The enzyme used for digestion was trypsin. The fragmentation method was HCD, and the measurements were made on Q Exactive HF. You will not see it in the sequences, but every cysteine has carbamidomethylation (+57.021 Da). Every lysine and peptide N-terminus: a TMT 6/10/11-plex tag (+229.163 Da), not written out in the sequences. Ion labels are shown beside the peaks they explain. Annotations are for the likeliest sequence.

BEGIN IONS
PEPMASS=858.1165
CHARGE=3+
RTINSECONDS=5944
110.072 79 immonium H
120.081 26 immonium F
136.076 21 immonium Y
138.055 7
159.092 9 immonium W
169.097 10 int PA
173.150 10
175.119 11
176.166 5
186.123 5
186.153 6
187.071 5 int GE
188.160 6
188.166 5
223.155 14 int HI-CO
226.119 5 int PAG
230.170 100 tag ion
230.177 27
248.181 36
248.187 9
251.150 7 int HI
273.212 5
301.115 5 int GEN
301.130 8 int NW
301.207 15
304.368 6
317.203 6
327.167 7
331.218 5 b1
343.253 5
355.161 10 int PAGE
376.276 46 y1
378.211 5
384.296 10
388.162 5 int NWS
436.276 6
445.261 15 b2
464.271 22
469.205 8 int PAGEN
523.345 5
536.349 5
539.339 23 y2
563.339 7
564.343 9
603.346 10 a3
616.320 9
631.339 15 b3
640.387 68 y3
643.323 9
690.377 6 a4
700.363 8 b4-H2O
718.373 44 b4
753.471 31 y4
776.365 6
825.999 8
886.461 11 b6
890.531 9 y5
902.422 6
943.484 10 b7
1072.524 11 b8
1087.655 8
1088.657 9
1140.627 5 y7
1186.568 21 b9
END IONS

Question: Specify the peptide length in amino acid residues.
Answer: Peptide length = 18 residues.

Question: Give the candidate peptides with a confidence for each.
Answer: TNWSPAGENVFSYHITYK
Estimated confidence: almost certain, 99%

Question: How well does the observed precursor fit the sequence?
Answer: That is an error of +4.4 ppm, since the calculated m/z is 858.1127.

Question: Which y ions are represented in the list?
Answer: y1, y2, y3, y4, y5 and y7.